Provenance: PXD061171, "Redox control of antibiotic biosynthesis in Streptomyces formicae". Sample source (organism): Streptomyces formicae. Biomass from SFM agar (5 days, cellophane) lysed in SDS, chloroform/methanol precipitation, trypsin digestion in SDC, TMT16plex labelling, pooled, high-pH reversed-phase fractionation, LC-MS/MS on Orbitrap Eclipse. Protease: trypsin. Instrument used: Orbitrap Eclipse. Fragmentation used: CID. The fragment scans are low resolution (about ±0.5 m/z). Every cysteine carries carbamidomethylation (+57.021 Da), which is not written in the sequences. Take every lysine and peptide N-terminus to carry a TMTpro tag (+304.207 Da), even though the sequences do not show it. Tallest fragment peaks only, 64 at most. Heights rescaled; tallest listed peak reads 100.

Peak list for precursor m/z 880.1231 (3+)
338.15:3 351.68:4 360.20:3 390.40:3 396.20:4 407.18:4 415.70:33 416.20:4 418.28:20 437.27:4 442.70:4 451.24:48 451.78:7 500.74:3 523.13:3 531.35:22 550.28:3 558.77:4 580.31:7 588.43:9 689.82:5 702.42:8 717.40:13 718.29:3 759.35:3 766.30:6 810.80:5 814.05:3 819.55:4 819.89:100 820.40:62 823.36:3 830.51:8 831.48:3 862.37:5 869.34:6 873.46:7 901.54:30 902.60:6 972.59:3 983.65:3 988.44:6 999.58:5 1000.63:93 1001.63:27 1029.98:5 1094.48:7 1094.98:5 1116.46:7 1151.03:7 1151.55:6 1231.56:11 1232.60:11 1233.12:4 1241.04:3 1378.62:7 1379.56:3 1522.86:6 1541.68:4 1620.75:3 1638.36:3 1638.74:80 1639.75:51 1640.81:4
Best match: LLGNQAVPYFDQDGVHEIYR (almost certain)
Modified residues: only the fixed ones; Molecular formula: C114[13C]7H181N29[15N]2O35; Bonds covered: 17 of 19; Protein: Alpha-glucosidase (KY5_2226, A0A291Q728); Protein positions: 239-258; Organism: Streptomyces formicae; Order not fixed by the main ion series: G14-V15, Y19-R20
Assigned peaks: 338.15 [y2] | 415.70 [b5^2] | 418.28 [b1] | 437.27 [y7^2] | 451.24 [y3] | 531.35 [b2] | 558.77 [y9^2] | 580.31 [y4] | 588.43 [b3] | 689.82 [y11^2] | 702.42 [b4] | 717.40 [y5] | 718.29 [y5 13C] | 819.89 [y13^2] | 830.51 [b5] | 831.48 [b5 13C] | 869.34 [y14^2] | 873.46 [y7] | 901.54 [b6] | 902.60 [b6 13C] | 972.59 [a7] | 983.65 [b7-17] | 988.44 [y8] | 1000.63 [b7] | 1001.63 [b7 13C] | 1029.98 [b16^2] | 1094.48 [b17^2] | 1116.46 [y9] | 1151.03 [b18^2] | 1231.56 [y10] | 1378.62 [y11] | 1379.56 [y11 13C] | 1522.86 [b11] | 1541.68 [y12] | 1620.75 [y13-18] | 1638.74 [y13] | 1639.75 [y13 13C]